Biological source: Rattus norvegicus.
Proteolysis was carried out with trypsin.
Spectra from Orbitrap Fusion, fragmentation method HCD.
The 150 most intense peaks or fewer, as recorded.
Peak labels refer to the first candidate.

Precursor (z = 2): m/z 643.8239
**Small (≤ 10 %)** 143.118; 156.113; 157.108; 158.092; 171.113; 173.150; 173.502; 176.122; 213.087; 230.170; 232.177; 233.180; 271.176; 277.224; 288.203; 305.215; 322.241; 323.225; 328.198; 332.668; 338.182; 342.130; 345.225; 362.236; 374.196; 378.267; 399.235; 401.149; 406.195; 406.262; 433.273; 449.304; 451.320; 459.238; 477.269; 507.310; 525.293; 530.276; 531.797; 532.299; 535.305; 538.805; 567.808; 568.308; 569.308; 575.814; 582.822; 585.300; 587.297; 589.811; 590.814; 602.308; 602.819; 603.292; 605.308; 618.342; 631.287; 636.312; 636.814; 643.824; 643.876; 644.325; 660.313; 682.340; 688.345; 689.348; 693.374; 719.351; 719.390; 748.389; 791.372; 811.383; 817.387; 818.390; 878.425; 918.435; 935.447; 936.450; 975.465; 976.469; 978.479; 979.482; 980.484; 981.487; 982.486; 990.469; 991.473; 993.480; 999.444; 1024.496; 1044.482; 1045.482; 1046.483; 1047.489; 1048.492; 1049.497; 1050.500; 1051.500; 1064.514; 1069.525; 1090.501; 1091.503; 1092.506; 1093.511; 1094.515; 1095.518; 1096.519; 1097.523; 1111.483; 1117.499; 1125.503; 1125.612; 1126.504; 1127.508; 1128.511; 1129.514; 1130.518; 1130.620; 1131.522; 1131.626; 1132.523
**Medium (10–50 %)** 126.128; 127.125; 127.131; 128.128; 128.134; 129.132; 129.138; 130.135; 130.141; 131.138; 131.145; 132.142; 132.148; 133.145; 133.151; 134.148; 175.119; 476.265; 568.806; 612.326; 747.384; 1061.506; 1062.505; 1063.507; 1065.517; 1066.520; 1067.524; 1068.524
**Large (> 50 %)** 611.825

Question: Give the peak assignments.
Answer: 611.825 (p-CH4SO^2+), 129.138 (tag reporter), 127.131 (tag reporter), 133.151 (tag reporter), 131.145 (tag reporter), 128.128 (tag reporter), 128.134 (tag reporter), 126.128 (tag reporter), 130.141 (tag reporter), 130.135 (tag reporter), 612.326 (p-CH4SO^2+ isotope), 133.145 (tag reporter), 132.148 (tag reporter), 132.142 (tag reporter), 134.148 (tag reporter), 129.132 (tag reporter), 175.119 (y1), 127.125 (tag reporter), 131.138 (tag reporter), 476.265 (y4), 747.384 (b4-CH4SO), 688.345 (y6-CH4SO), 643.824 (p^2+), 158.092 (y1-NH3), 935.447 (b6-CH4SO), 507.310 (a2), 535.305 (b2), 328.198 (y3-NH3), 605.308 (y5), 406.262 (b1), 305.215 (intact tag), 644.325 (p^2+ isotope), 459.238 (y4-NH3), 345.225 (y3), 618.342 (b3-CH4SO), 271.176 (y2-NH3), 811.383 (b4), 817.387 (y7-CH4SO), 878.425 (b5-CH4SO), 1094.515 (b7-H2O), 1095.518 (b7-H2O isotope), 378.267 (a1), 477.269 (y4 isotope), 1096.519 (b7-H2O 2nd isotope), 689.348 (y6-CH4SO isotope), 748.389 (b4-CH4SO isotope), 999.444 (b6), 288.203 (y2), 682.340 (b3), 157.108 (y1-H2O), 936.450 (b6-CH4SO isotope), 587.297 (y5-H2O), 1097.523 (b7-H2O 3rd isotope), 176.122 (y1 isotope), 818.390 (y7-CH4SO isotope)

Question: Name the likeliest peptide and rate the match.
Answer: (tmtpro)-TEM(ox)EMGLR
Chance of being right: 99%

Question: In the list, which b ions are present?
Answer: b1, b2, b3, b4 and b6.

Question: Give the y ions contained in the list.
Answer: y1, y2, y3, y4 and y5.

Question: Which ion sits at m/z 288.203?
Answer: m/z 288.203 is labelled y2, which refers to the last 2 residues (LR), charge 1+.